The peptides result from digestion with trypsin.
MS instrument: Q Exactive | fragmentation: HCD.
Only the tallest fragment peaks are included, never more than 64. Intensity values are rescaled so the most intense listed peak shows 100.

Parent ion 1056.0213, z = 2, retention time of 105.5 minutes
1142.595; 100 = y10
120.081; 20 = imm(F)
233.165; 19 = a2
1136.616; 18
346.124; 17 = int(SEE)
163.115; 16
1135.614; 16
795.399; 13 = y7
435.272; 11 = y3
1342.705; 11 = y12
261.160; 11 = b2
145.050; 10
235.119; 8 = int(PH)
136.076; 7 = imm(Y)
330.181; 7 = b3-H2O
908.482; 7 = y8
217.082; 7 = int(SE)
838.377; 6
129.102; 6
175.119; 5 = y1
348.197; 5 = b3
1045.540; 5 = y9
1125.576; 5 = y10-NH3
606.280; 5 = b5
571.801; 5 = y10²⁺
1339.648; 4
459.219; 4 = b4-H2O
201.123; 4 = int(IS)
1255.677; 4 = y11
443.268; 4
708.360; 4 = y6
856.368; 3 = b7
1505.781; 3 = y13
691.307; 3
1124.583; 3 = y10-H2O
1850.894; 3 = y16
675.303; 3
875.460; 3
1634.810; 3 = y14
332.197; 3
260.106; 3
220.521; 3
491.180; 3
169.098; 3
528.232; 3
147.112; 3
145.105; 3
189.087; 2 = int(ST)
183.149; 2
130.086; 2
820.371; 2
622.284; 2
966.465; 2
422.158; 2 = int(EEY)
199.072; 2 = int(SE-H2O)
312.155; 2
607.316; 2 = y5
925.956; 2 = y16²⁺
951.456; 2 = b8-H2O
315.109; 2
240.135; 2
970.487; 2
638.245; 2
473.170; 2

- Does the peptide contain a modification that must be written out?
  Negative.

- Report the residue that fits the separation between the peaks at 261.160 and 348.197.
  The residue mass of serine (S) is 87.032, which matches the gap of 87.037.

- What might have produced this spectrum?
  FISEEYSIPHISTGDIFR (near certain, 99%)

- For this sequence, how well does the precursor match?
  The calculated m/z is 1056.0258, so the error is -4.3 ppm.

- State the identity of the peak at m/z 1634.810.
  m/z 1634.810, ion y14, the last 14 residues (EYSIPHISTGDIFR), charge 1+.

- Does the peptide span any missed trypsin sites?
  None present.